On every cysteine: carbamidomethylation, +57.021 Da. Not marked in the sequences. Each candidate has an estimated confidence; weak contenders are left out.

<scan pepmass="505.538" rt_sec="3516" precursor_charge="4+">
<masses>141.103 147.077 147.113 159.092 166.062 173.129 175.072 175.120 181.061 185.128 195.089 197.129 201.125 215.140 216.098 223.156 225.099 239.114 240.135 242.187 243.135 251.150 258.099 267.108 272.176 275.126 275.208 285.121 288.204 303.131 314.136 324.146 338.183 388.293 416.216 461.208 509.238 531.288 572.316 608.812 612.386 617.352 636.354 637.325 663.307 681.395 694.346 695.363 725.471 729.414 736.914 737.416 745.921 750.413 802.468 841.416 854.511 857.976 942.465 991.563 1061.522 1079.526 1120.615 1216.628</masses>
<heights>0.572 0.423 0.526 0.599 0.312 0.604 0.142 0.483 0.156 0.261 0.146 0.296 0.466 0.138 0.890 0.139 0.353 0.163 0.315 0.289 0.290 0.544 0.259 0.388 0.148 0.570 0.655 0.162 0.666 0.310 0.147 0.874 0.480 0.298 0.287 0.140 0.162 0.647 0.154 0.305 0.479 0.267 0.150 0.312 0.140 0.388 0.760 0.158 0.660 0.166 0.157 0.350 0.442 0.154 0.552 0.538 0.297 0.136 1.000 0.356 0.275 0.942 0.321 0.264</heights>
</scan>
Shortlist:
* LSSQIEKLEHEISHLKK	0.99
Chemical formula: C89H151N25O28
Bonds covered: 13 of 16
Protein match: Nucleoprotein TPR (TPR, P12270)
Residues: 837-853
Observed mass: 2018.123 Da
Order not fixed by the main ion series: L1-S2, S3-Q4, S13-H14
Assigned peaks: y1+ (147.113); y2+ (275.208); y3+ (388.293); y5+ (612.386); y6+ (725.471); y7+ (854.511); y8+ (991.563); y9+ (1120.615); y10++ (617.352); y11++ (681.395); y12++ (745.921); y13++ (802.468); b2+ (201.125); b4+ (416.216); y12-H2O++ (736.914); y12-NH3++ (737.416); y14-NH3++ (857.976); a2+ (173.129); int(SSQ-H2O) (285.121); int(SSQ) (303.131); int(ISH) (338.183); int(LEHE) (509.238)

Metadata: The sample analysed here came from Homo sapiens. Digestion was done with trypsin. Precursors were fragmented using HCD.